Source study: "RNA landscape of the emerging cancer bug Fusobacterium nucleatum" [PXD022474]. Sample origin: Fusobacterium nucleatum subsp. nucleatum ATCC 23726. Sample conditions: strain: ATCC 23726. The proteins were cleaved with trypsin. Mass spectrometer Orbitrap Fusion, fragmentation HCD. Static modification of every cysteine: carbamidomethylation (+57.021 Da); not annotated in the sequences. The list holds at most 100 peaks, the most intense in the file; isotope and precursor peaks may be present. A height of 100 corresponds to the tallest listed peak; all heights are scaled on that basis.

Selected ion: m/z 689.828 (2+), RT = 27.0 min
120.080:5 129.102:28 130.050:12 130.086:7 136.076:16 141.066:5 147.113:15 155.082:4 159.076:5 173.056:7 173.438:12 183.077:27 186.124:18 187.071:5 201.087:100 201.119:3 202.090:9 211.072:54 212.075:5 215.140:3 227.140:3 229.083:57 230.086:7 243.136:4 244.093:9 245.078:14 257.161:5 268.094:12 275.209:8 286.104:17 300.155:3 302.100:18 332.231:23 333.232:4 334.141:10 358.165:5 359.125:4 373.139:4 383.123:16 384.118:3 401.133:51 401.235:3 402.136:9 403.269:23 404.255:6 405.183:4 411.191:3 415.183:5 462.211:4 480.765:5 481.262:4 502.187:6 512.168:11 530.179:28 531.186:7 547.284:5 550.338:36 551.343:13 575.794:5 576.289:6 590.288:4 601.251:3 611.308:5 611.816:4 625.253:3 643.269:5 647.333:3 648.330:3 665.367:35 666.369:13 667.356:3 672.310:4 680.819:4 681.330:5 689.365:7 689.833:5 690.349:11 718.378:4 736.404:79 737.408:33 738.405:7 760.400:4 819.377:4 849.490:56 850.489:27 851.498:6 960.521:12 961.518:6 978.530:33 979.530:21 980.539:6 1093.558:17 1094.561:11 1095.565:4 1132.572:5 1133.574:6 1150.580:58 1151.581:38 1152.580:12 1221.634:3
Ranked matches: {"[+42.0106]-DAGDELADFAGKK": "more likely than not"}
Precursor neutral mass: 1377.641 Da
Peak assignments: 147.113 (y1), 275.209 (y2), 332.231 (y3), 403.269 (y4), 550.338 (y5), 665.367 (y6), 736.404 (y7), 849.490 (y8), 978.530 (y9), 1093.558 (y10), 547.284 (y10++), 1150.580 (y11), 575.794 (y11++), 611.308 (y12++), 229.083 (b2), 286.104 (b3), 401.133 (b4), 530.179 (b5), 129.102 (y1-H2O), 130.086 (y1-NH3), 960.521 (y9-H2O), 480.765 (y9-H2O++), 1132.572 (y11-H2O), 211.072 (b2-H2O), 268.094 (b3-H2O), 383.123 (b4-H2O), 512.168 (b5-H2O), 625.253 (b6-H2O), 130.050 (a1), 201.087 (a2), 373.139 (a4), 680.819 (precursor-H2O++), 689.833 (precursor++), 159.076 (int AD-CO), 173.056 (int GD), 186.124 (int GK), 187.071 (int AD), 215.140 (int EL-CO), 243.136 (int EL), 244.093 (int AGD), 245.078 (int DE), 257.161 (int AGK), 300.155 (int LAD), 302.100 (int GDE), 334.141 (int ADF), 358.165 (int DEL), 415.183 (int GDEL), 120.080 (imm(F)), 202.090 (a2 M+1), 212.075 (b2-H2O M+1), 230.086 (b2 M+1), 333.232 (y3 M+1), 402.136 (b4 M+1), 481.262 (y9-H2O++ M+1), 531.186 (b5 M+1), 551.343 (y5 M+1), 666.369 (y6 M+1), 737.408 (y7 M+1), 738.405 (y7 M+2), 850.489 (y8 M+1), 851.498 (y8 M+2), 961.518 (y9-H2O M+1), 979.530 (y9 M+1), 980.539 (y9 M+2), 1094.561 (y10 M+1), 1095.565 (y10 M+2), 1133.574 (y11-H2O M+1), 1151.581 (y11 M+1), 1152.580 (y11 M+2)